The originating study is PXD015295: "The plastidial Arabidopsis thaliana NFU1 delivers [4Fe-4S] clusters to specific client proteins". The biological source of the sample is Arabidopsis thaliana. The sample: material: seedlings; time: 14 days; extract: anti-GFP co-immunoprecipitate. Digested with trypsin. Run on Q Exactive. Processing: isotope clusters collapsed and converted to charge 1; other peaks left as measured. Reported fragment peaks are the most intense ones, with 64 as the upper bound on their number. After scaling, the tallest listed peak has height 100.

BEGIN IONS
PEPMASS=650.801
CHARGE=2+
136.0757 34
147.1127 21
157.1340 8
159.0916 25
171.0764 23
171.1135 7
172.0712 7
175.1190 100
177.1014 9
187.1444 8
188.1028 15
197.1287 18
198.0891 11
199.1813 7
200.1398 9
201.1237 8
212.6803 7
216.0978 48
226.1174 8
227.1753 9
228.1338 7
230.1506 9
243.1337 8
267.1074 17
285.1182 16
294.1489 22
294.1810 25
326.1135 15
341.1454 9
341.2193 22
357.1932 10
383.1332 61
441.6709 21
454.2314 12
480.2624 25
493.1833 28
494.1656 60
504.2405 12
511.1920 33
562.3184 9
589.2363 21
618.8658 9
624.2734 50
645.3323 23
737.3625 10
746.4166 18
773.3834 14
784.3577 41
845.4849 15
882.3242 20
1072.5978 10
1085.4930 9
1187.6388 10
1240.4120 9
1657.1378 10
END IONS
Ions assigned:
175.1190 → y1
326.1135 → y2
383.1332 → y3
511.1920 → y4
624.2734 → y5
737.3625 → y6
1085.4930 → y9
216.0978 → b2
493.1833 → y4-H2O
494.1656 → y4-NH3
198.0891 → b2-H2O
285.1182 → b3-H2O
773.3834 → b7-NH3
188.1028 → a2
199.1813 → internal LL-CO
200.1398 → internal NL-CO
227.1753 → internal LL
228.1338 → internal NL
341.2193 → internal NLL
Top candidate: NTSFNLLQGC[Trioxidation]R [90%]
Chemical formula: C52H85N17O20S
Matched intensity: 49%
Bonds covered: 7 of 10
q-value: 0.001
Observed mass: 1299.587 Da